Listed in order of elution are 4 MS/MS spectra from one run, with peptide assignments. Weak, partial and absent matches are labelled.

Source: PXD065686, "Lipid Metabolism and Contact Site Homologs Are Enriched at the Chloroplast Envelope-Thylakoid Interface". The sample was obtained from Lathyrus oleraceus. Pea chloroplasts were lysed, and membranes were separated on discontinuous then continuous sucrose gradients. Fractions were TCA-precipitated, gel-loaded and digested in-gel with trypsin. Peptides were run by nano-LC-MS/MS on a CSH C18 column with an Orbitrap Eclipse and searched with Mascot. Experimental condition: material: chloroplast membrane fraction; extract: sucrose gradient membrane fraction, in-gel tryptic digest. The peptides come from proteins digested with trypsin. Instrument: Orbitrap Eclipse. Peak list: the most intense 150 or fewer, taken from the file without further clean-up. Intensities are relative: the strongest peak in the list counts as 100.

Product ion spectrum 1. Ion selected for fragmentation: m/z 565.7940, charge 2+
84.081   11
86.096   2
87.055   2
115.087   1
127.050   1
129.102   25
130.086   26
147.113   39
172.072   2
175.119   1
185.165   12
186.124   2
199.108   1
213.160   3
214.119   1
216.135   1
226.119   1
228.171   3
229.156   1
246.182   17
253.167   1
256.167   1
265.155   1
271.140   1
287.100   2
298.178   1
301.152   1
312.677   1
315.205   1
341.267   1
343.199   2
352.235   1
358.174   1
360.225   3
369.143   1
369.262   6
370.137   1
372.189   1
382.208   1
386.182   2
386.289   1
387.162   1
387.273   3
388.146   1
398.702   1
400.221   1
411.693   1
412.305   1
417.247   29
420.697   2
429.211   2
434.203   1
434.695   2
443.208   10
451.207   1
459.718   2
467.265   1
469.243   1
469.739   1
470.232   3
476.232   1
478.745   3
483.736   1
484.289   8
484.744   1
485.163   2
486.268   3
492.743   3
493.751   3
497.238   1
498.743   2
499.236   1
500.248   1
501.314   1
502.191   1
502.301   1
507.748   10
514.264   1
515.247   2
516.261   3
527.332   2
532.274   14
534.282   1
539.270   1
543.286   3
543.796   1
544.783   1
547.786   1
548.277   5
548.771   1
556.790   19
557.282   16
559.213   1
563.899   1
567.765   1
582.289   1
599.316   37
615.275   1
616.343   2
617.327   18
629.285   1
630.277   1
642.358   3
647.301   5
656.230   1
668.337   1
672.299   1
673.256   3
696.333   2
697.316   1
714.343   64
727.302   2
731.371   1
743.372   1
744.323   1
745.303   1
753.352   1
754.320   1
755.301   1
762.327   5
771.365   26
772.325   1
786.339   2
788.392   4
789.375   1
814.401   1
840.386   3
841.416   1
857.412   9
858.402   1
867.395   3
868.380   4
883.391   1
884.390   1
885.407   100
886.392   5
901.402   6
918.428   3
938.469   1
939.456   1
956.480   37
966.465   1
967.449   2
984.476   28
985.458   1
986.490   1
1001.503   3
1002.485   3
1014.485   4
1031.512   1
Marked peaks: no assignments
Plausible peptides: unidentified
A peptide near this m/z would explain some peaks: VIRDDNGNVK/2 at m/z 565.30, with 147.113 y1; 213.160 b2; 246.182 y2; 360.225 y3; 369.262 b3; 417.247 y4; 484.289 b4; 599.316 b5

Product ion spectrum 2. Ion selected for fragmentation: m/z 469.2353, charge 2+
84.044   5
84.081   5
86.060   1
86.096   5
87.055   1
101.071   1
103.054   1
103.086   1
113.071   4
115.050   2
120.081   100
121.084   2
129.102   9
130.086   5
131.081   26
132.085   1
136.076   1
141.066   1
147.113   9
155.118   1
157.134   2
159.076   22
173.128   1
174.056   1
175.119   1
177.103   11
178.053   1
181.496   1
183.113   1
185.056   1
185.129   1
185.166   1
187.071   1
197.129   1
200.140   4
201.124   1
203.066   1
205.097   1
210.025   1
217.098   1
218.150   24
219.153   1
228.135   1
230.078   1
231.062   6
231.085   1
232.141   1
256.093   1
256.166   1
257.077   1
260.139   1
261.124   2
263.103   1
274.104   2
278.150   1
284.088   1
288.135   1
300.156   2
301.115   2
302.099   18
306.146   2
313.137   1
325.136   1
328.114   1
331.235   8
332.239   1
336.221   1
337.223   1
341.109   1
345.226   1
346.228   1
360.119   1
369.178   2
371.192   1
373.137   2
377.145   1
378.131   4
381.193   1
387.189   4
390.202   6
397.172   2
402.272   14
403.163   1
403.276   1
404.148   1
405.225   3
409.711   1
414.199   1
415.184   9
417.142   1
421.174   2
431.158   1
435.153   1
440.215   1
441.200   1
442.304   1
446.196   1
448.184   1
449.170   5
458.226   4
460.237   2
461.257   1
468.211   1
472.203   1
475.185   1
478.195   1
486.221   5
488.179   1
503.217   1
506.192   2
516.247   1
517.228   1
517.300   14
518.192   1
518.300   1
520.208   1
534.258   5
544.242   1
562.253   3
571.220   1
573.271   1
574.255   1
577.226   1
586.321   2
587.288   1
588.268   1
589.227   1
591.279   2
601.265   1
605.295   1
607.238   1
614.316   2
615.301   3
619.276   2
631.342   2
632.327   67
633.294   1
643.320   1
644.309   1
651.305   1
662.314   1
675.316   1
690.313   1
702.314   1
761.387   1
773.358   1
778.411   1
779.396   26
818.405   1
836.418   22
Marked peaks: no assignments
Plausible peptides: none found
A peptide near this m/z would explain some peaks: TGFNDAIAK/2 at m/z 468.74, with 147.113 y1; 159.076 b2; 218.150 y2; 306.146 b3; 331.235 y3; 402.272 y4; 517.300 y5; 631.342 y6; 778.411 y7

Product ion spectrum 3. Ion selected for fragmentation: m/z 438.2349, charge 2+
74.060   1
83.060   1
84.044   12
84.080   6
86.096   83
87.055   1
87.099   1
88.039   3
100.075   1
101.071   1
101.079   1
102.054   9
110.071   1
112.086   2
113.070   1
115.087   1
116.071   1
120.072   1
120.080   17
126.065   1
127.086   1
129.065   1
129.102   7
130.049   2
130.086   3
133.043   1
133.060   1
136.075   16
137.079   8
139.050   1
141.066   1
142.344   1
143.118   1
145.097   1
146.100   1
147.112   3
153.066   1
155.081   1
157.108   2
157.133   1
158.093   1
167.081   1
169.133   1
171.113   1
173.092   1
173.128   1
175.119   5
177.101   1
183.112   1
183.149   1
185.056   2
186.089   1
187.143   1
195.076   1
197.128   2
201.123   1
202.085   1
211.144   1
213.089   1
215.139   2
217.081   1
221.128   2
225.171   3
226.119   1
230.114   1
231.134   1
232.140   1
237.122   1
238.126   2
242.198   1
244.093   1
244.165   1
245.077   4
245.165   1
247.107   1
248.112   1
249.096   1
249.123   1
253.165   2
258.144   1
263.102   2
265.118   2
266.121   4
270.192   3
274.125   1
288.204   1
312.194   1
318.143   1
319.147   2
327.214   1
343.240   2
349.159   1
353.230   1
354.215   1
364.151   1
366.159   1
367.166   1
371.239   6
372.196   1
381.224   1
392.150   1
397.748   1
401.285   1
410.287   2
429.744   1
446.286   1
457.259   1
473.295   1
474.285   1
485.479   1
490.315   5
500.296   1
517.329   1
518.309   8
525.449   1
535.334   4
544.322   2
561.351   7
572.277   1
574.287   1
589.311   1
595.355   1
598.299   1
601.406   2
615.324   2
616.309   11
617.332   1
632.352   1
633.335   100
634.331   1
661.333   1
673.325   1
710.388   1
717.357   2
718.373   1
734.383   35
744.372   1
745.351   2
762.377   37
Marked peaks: no assignments
Plausible peptides: not identified

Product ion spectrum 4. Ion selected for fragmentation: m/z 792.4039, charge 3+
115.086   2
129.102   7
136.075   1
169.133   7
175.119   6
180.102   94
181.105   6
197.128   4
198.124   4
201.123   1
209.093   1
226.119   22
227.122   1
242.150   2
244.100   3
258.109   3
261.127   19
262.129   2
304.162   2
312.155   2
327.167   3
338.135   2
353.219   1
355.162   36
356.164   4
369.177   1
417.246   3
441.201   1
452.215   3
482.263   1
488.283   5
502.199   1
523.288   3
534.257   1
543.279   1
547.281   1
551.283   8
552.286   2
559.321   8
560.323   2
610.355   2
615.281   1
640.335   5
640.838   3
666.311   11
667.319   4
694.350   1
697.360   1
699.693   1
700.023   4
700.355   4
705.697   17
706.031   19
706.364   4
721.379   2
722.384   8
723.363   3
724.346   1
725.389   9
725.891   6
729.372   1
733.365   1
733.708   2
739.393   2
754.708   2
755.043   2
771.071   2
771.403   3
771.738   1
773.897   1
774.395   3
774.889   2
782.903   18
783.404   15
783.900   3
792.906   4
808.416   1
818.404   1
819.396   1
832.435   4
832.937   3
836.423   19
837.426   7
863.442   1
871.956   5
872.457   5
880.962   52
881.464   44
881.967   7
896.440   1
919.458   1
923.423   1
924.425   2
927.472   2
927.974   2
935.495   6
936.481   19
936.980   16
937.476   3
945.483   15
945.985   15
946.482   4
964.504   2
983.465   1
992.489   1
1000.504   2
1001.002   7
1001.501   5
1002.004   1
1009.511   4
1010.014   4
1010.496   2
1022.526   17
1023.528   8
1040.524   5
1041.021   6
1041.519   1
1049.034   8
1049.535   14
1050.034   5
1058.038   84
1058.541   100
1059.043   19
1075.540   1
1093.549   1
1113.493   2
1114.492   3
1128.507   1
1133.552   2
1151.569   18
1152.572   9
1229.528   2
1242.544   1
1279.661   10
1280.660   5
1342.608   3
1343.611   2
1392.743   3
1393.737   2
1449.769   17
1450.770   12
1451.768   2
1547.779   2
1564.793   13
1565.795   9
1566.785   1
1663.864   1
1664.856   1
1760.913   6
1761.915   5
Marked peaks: no assignments
Plausible peptides: none found